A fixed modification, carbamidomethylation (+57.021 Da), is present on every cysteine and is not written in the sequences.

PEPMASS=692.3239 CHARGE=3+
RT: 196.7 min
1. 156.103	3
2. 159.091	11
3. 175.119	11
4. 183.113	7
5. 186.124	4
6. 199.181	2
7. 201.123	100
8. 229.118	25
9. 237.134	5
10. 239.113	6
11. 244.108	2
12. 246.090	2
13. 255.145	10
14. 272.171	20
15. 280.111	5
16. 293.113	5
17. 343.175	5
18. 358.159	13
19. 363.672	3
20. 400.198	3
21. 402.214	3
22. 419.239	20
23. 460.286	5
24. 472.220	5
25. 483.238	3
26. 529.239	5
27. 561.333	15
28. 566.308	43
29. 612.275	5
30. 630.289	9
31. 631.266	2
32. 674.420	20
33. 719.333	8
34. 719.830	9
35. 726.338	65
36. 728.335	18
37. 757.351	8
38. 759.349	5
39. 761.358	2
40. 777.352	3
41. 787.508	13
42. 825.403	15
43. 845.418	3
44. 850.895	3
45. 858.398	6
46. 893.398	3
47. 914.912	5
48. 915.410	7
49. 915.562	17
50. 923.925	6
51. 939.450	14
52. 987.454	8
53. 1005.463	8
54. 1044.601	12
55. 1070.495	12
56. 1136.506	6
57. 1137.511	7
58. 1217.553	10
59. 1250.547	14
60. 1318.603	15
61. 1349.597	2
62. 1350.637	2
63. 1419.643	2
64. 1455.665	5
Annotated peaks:
- y1, 175.12
- a2, 201.12
- b2, 229.12
- int(VH), 237.13
- int(HT), 239.11
- int(MN), 246.09
- y2-NH3, 255.15
- y2, 272.17
- int(EY), 293.11
- b3, 358.16
- y5^2+, 363.67
- int(YVH), 400.20
- y3-NH3, 402.21
- y3, 419.24
- int(EYVH), 529.24
- y4, 566.31
- y11-H2O^2+, 719.33
- y11-H2O^2+ 13C, 719.83
- y5, 726.34
- y11^2+, 728.34
- b6, 757.35
- y6, 825.40
- y13-NH3^2+, 850.90
- b7, 858.40
- b14-H2O^2+, 893.40
- y14-H2O^2+, 914.91
- y14-NH3^2+, 915.41
- y14^2+, 923.93
- y7, 939.45
- b8-H2O, 987.45
- b8, 1005.46
- y8, 1070.50
- b9, 1136.51
- b9 13C, 1137.51
- y9, 1217.55
- b10, 1250.55
- y10, 1318.60
- y11, 1455.67
Candidate peptides:
  DLEYVHTFMNVCFFPR - firm
PTMs: only the fixed ones | Molecular formula: C96H135N23O25S2 | Calculated monoisotopic mass: 2073.9441 Da | Matched intensity: 76% | Bond coverage: 13 of 15 | Residues the ladder does not order: D1-L2, Y4-V5

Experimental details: This sample is of Homo sapiens origin. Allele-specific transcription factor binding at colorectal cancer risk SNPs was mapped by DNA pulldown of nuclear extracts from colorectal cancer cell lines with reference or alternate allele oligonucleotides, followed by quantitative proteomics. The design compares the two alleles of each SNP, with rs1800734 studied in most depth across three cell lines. Sample conditions: strain: LoVo. Protease used: trypsin. The method of fragmentation was HCD.